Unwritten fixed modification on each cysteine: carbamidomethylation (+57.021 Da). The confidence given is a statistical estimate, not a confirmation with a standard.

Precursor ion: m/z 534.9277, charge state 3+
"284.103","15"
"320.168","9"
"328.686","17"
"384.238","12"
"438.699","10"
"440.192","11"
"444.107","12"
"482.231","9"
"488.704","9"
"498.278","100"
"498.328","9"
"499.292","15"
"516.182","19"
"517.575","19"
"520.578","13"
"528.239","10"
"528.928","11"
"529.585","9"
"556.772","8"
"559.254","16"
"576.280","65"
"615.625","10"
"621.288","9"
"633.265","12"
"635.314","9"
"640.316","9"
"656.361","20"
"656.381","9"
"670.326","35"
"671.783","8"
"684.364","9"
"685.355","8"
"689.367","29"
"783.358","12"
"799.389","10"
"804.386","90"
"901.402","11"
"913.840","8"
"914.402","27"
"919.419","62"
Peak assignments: 576.280 y4, 689.367 y5, 804.386 y6, 919.419 y7, 384.238 b4, 498.278 b5, 684.364 b6, 799.389 b7, 914.402 b8, 559.254 y4-NH3, 901.402 y7-H2O, 656.361 a6, 528.928 precursor-H2O^3+
What it could be:
1. RGGINWDDINWEK - very strong, 99%
Molecular formula: C71H103N21O22
Monoisotopic mass: 1601.7587 Da
Cleavages seen: 6 of 12
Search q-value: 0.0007
Measured neutral mass: 1601.761 Da

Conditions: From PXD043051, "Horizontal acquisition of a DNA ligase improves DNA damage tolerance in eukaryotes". The sample analysed here came from Adineta vaga. Sample conditions: material: whole animal soluble protein extract. The peptides come from proteins digested with trypsin. Mass spectrometer used: timsTOF Pro.